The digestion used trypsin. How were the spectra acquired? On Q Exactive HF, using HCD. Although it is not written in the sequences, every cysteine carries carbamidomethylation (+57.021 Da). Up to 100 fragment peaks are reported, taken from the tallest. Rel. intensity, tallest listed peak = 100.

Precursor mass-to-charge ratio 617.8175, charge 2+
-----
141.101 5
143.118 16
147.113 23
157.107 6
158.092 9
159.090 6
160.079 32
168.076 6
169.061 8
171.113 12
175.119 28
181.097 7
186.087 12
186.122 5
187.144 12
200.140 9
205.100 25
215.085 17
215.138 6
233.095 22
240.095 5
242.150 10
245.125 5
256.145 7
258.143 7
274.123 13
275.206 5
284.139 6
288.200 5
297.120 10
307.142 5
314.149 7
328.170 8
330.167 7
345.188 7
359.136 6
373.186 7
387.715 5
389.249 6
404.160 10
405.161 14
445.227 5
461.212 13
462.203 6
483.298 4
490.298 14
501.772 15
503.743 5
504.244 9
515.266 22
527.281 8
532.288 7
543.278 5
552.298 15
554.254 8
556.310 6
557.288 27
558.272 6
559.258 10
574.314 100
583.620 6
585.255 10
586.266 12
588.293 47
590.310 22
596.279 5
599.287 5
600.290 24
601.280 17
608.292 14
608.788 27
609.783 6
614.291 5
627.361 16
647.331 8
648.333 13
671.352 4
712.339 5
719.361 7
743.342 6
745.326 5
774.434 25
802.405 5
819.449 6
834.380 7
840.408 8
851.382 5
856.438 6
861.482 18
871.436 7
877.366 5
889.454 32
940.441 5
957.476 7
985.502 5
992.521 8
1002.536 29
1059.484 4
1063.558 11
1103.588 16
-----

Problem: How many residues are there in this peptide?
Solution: The peptide has 10 residues.

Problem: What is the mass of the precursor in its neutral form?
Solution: In daltons, 1233.620, from (m/z − 1.00728) × 2.

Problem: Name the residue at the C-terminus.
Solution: Lysine [K].

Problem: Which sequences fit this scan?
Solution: MTLDFHTNKK
Posterior probability: 99%

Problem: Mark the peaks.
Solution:
147.113 y1
205.100 a2
215.085 b2-H2O
233.095 b2
275.206 y2
328.170 b3-H2O
330.167 internal TLD
387.715 y6^2
389.249 y3
445.227 y7^2
461.212 b4
490.298 y4
501.772 y8^2
552.298 y9^2
627.361 y5
745.326 b6
774.434 y6
871.436 y7-H2O
889.454 y7
985.502 y8-NH3
1002.536 y8
1103.588 y9

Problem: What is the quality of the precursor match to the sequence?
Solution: The theoretical value, m/z 617.8161, yields a relative error of +2.3 ppm.

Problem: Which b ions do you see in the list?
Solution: b2, b4 and b6.

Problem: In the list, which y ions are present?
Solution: y1, y2, y3, y4, y5, y6, y7, y8 and y9.